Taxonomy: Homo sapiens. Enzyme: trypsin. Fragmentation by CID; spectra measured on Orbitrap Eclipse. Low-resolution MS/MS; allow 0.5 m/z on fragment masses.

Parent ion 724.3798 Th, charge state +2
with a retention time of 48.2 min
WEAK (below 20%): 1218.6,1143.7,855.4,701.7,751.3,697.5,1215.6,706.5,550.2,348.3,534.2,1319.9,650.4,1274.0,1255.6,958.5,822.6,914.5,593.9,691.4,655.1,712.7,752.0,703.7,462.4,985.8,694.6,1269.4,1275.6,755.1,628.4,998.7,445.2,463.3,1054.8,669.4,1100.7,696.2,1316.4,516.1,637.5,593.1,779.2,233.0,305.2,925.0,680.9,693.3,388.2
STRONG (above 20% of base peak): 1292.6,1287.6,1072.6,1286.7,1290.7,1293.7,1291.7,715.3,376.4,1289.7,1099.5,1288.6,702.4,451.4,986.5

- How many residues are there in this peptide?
  It has 11 residues.

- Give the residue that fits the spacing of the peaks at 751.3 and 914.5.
  The two peaks differ by 163.2; this matches tyrosine (Y), residue mass 163.1.

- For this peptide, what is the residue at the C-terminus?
  R (arginine).

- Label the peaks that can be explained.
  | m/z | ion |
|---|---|
| 1072.6 | y10 |
| 715.3 | prec-H2O²⁺ |
| 376.4 | b1 or y7²⁺ |
| 1099.5 | b8 |
| 986.5 | b7 |
| 855.4 | b6 |
| 751.3 | y7 |
| 697.5 | b4 |
| 348.3 | a1 |
| 534.2 | b3 |
| 650.4 | y6 |
| 1255.6 | b10-H2O |
| 958.5 | a7 |
| 914.5 | y8 |
| 462.4 | y4 |
| 669.4 | a4 |
| 516.1 | b3-H2O |

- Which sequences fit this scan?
  (tmtpro)-ASAYTGMLSSR [99%]

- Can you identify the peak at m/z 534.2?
  Peak at m/z 534.2, assigned b3: the first 3 residues (ASA), charge 1+.

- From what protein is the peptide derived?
  InaD-like protein (PATJ, Q8NI35), residues 1028 to 1038.